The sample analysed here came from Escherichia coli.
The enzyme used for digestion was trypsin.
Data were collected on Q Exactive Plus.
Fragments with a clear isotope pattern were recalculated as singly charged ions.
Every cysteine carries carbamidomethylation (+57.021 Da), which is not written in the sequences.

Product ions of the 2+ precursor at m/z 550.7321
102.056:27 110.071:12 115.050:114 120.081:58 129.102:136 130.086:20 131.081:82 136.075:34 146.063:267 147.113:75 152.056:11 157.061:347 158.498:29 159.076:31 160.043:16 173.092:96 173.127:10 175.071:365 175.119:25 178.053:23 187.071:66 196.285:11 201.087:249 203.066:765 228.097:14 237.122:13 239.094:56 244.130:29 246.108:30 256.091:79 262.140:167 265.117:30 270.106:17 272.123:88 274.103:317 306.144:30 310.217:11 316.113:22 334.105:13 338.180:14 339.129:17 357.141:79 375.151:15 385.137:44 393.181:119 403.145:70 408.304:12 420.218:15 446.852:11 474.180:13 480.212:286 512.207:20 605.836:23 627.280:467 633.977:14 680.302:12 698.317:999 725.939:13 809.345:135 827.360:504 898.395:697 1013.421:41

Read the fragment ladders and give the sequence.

For the precursor at m/z 550.7321 in charge state 2+, the neutral mass is 1099.450 Da.

From a start of water plus a proton (19.018), the y ions read from the C-terminal end:
y1 147.113: +128.095 = K
y2 262.140: +115.027 = D
y3 393.181: +131.041 = M
y4 480.212: +87.031 = S
y5 627.280: +147.068 = F
y6 698.317: +71.037 = A
y7 827.360: +129.043 = E
y8 898.395: +71.035 = A
y9 1013.421: +115.026 = D
Gap between the last y ion and the whole peptide (MH+): 87.04 = S

From the N-terminus, the b series, with one proton (1.007) as its origin:
b2 203.066: +202.059 = possibly A + M, or D + S
b3 274.103: +71.037 = A
b4 403.145: +129.042 = E
b5 474.180: +71.035 = A

SDAEAFSMDK matches; calculated mass 1099.449 Da.

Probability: 99%
Annotated peaks: 102.056 = imm E; 120.081 = imm F; 129.102 = y(1)-H2O; 130.086 = y(1)-NH3; 147.113 = y(1); 159.076 = internal DA-CO; 173.092 = internal AE-CO; 175.071 = a(2); 187.071 = internal DA; 201.087 = internal AE; 203.066 = b(2); 244.130 = y(2)-H2O; 246.108 = a(3); 256.091 = b(3)-H2O; 262.140 = y(2); 272.123 = internal AEA; 274.103 = b(3); 306.144 = internal AFS; 316.113 = internal DAE; 334.105 = internal SMD; 375.151 = a(4); 385.137 = b(4)-H2O; 393.181 = y(3); 403.145 = b(4); 474.180 = b(5); 480.212 = y(4); 627.280 = y(5); 680.302 = y(6)-H2O; 698.317 = y(6); 809.345 = y(7)-H2O; 827.360 = y(7); 898.395 = y(8); 1013.421 = y(9)